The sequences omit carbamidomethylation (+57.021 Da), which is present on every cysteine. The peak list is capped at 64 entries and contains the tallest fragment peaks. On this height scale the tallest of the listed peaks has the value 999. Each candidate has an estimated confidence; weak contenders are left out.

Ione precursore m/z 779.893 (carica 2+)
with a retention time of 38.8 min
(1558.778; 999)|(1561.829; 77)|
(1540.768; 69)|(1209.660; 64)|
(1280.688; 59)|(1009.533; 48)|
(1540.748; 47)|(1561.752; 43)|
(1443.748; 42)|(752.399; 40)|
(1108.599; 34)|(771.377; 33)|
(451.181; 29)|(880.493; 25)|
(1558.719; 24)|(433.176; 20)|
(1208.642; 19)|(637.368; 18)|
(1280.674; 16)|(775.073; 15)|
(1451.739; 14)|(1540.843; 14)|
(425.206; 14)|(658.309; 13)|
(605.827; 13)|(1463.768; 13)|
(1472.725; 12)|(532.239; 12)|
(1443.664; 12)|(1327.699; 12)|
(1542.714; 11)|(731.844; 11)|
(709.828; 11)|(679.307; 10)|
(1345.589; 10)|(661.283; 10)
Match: DYATVEKDLVSYR, 0.99
Modifications: none
Calculated mass: 1557.7675 Da
Matched intensity: 76%
Cleavages seen: 9 of 12
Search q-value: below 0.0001
Measured neutral mass: 1557.771 Da
Ion assignments:
(1558.778; 999) (precursor)|(1561.829; 77) (n/a)|
(1540.768; 69) (n/a)|(1209.660; 64) (y10)|
(1280.688; 59) (y11)|(1009.533; 48) (y8)|
(1540.748; 47) (n/a)|(1561.752; 43) (n/a)|
(1443.748; 42) (y12)|(752.399; 40) (y6)|
(1108.599; 34) (y9)|(771.377; 33) (precursor-17^2+)|
(451.181; 29) (b4)|(880.493; 25) (y7)|
(1558.719; 24) (n/a)|(433.176; 20) (b4-18)|
(1208.642; 19) (n/a)|(637.368; 18) (y5)|
(1280.674; 16) (n/a)|(775.073; 15) (n/a)|
(1451.739; 14) (n/a)|(1540.843; 14) (n/a)|
(425.206; 14) (y3)|(658.309; 13) (n/a)|
(605.827; 13) (n/a)|(1463.768; 13) (n/a)|
(1472.725; 12) (n/a)|(532.239; 12) (b5-18)|
(1443.664; 12) (n/a)|(1327.699; 12) (n/a)|
(1542.714; 11) (n/a)|(731.844; 11) (n/a)|
(709.828; 11) (n/a)|(679.307; 10) (b6)|
(1345.589; 10) (n/a)|(661.283; 10) (b6-18)

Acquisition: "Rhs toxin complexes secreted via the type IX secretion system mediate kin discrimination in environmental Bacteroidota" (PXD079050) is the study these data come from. Sample species: Chryseobacterium nematophagum. Sample details: material: culture supernatant (secreted proteins); time: overnight culture; extract: TCA precipitation. The peptides come from proteins digested with trypsin. The peptides were measured on timsTOF HT.